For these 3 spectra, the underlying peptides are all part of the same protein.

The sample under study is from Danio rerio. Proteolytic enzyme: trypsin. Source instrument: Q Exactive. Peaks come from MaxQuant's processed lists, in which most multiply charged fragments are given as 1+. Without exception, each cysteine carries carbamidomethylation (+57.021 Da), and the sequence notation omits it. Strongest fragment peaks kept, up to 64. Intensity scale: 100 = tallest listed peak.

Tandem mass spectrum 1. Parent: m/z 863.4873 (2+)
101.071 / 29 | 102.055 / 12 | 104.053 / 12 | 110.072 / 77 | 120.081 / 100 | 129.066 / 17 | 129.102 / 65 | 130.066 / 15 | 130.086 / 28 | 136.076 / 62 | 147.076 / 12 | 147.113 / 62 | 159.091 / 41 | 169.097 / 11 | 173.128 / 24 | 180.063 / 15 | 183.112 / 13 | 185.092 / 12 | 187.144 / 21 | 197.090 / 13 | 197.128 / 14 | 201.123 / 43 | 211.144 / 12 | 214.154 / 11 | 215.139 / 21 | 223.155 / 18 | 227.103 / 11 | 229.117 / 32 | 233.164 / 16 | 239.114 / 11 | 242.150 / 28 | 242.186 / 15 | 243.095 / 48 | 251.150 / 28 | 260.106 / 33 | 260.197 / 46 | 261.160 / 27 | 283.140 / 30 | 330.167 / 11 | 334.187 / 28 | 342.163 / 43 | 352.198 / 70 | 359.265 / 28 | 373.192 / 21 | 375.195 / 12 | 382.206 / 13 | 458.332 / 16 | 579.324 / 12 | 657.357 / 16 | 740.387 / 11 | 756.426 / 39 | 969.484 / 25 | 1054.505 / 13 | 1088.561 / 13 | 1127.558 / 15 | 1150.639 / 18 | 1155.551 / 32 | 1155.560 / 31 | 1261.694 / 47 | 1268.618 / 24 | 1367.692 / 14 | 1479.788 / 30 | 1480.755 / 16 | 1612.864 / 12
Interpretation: LTHLNFDQWIVVLK
Match probability: 99%
Peak identities: 101.071 -> immonium Q; 110.072 -> immonium H; 120.081 -> immonium F; 129.102 -> y1-H2O+; 130.086 -> y1-NH3+; 147.113 -> y1+; 159.091 -> immonium W; 187.144 -> a2+; 197.128 -> b2-H2O+; 215.139 -> b2+; 223.155 -> int. HL-CO; 239.114 -> int. TH; 242.186 -> y2-H2O+; 251.150 -> int. HL; 260.197 -> y2+; 334.187 -> b3-H2O+; 352.198 -> b3+; 359.265 -> y3+; 458.332 -> y4+; 579.324 -> b5+; 756.426 -> y12++; 969.484 -> b8+; 1127.558 -> a9+; 1155.560 -> b9+; 1261.694 -> y10+; 1612.864 -> y13+

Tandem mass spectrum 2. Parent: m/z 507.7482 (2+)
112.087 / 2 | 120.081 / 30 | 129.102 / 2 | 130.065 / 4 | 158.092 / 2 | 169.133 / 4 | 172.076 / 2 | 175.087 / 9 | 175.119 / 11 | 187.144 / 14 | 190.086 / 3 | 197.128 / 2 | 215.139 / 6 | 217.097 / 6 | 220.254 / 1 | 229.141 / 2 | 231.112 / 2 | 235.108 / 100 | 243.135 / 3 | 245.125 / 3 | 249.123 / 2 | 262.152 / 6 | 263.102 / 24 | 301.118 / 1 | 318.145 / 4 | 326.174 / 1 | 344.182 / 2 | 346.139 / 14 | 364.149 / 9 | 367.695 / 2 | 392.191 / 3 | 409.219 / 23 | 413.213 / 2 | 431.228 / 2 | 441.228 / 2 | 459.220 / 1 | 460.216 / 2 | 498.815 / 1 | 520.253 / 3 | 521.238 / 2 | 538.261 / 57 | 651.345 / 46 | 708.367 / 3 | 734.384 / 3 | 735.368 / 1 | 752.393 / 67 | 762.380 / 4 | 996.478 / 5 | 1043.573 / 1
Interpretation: DFTLEFSR
Match probability: 99%
Peak identities: 112.087 -> immonium R-NH3; 120.081 -> immonium F; 158.092 -> y1-NH3+; 175.119 -> y1+; 187.144 -> int. TL-CO; 197.128 -> int. TL-H2O; 215.139 -> int. TL; 231.112 -> int. FT-H2O; 235.108 -> a2+; 243.135 -> int. LE; 245.125 -> y2-NH3+; 249.123 -> int. FT; 262.152 -> y2+; 263.102 -> b2+; 326.174 -> y5++; 344.182 -> int. TLE; 346.139 -> b3-H2O+; 364.149 -> b3+; 367.695 -> y6-H2O++; 392.191 -> y3-NH3+; 409.219 -> y3+; 441.228 -> y7-H2O++; 459.220 -> b4-H2O+; 520.253 -> y4-H2O+; 521.238 -> y4-NH3+; 538.261 -> y4+; 651.345 -> y5+; 734.384 -> y6-H2O+; 735.368 -> y6-NH3+; 752.393 -> y6+

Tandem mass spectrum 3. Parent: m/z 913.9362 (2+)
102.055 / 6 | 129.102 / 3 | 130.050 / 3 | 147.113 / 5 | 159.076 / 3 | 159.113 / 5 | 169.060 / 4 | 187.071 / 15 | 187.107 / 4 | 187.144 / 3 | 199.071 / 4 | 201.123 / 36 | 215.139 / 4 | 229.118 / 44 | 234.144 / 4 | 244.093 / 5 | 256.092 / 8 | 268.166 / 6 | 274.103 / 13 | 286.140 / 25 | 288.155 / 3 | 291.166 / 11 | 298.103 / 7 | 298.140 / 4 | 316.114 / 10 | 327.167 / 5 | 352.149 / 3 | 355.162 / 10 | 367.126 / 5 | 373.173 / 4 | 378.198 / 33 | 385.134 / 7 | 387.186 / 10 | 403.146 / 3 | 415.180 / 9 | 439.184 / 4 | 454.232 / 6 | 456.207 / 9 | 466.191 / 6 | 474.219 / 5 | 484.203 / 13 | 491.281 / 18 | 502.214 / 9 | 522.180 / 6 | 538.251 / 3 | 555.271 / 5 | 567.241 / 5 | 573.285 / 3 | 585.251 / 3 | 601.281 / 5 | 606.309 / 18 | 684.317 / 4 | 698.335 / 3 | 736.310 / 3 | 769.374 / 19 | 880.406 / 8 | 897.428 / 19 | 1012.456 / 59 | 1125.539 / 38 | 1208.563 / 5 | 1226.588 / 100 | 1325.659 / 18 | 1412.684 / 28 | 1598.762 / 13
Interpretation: VEGESVTLDQYDISGSK
Match probability: 99%
Peak identities: 102.055 -> immonium E; 129.102 -> y1-H2O+; 147.113 -> y1+; 159.076 -> int. EG-CO; 159.113 -> int. SV-CO; 169.060 -> int. EG-H2O; 187.071 -> int. EG; 187.107 -> int. SV; 187.144 -> int. TL-CO; 201.123 -> a2+; 215.139 -> int. TL; 229.118 -> b2+; 234.144 -> y2+; 244.093 -> int. DQ; 256.092 -> int. GES-H2O; 274.103 -> int. GES; 286.140 -> b3+; 288.155 -> int. SVT; 291.166 -> y3+; 298.103 -> int. EGE-H2O; 316.114 -> int. EGE; 373.173 -> int. GESV; 378.198 -> y4+; 387.186 -> a4+; 403.146 -> int. EGES; 415.180 -> b4+; 474.219 -> a5+; 484.203 -> b5-H2O+; 491.281 -> y5+; 502.214 -> b5+; 522.180 -> int. DQYD; 573.285 -> a6+; 601.281 -> b6+; 606.309 -> y6+; 684.317 -> b7-H2O+; 698.335 -> y13-NH3++; 769.374 -> y7+; 880.406 -> y8-NH3+; 897.428 -> y8+; 1012.456 -> y9+; 1125.539 -> y10+; 1226.588 -> y11+; 1325.659 -> y12+; 1412.684 -> y13+; 1598.762 -> y15+

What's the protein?
Calcium-transporting ATPase (atp2a1, Q642Z0).

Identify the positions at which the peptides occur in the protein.
VEGESVTLDQYDISGSK (372-388), DFTLEFSR (482-489), LTHLNFDQWIVVLK (959-972).

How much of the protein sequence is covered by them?
Of the 994 residues in the protein, the peptides cover 39, or 4%.